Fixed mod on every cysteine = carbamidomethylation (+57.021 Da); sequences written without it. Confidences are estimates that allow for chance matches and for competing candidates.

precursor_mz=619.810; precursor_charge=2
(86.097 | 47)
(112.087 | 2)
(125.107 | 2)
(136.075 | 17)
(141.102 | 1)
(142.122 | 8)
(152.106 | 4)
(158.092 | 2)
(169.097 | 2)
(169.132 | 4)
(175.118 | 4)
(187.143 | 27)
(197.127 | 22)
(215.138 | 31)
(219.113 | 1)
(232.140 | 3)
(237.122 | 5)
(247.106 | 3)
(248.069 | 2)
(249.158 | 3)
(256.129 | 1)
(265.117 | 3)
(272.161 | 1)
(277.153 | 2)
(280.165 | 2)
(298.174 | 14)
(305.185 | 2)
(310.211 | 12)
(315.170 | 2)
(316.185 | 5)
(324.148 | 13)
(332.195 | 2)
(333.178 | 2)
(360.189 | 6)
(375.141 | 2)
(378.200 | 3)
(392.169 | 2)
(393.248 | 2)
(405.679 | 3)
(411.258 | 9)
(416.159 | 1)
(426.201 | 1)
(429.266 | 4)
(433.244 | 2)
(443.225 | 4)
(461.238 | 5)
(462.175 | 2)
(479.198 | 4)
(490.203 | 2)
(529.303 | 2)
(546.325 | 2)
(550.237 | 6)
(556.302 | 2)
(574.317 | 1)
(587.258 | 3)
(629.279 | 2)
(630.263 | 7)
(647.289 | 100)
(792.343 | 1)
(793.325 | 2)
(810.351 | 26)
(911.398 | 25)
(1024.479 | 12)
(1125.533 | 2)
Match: LTLTYPASCGR (prob. 99%)
PTMs: only the fixed ones
Monoisotopic mass: 1237.6125 Da
Cleavages seen: 10 of 10
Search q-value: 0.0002
Measured neutral mass: 1237.605 Da
Order not shown by the fragments: none
Labelled peaks: y6 647.289, L/I immonium 86.097, b2 215.138, a2 187.143, y7 810.351, y8 911.398, b2-H2O 197.127, Y immonium 136.075, TLT-H2O internal 298.174, y6^2+ 324.148, y9 1024.479, b3-H2O 310.211, b4-H2O 411.258, y6-NH3 630.263, y5 550.237, LTY-H2O internal 360.189, TY-CO internal 237.122, TLT internal 316.185, y4 479.198, y1 175.118, b4 429.266, y7^2+ 405.679, TY-H2O internal 247.106, TY internal 265.117, LTY internal 378.200, y2 232.140, y6-H2O 629.279, y7-NH3 793.325, y10 1125.533, SC internal 248.069, y3 392.169, R-NH3 immonium 112.087, y3-NH3 375.141, PA internal 169.097, y4-NH3 462.175, y1-NH3 158.092, y7-H2O 792.343, PAS internal 256.129, PA-CO internal 141.102, PASC internal 416.159, b5-H2O 574.317

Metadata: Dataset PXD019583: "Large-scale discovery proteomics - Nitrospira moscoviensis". The biological source of the sample is Nitrospira moscoviensis. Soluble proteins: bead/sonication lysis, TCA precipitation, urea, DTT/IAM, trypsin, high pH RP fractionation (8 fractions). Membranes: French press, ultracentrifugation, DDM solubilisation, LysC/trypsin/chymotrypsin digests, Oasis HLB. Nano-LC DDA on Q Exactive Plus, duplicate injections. Sample details: run type: fraction series; strain: M-1; genome: NZ_CP011801.1; material: cells; medium: NOB mineral salts medium with nitrite; setting: membrane bioreactor, steady state; extract: soluble protein fraction, high pH reversed-phase fractionated; fraction: high pH fraction 5. Peptides were generated by digestion with trypsin.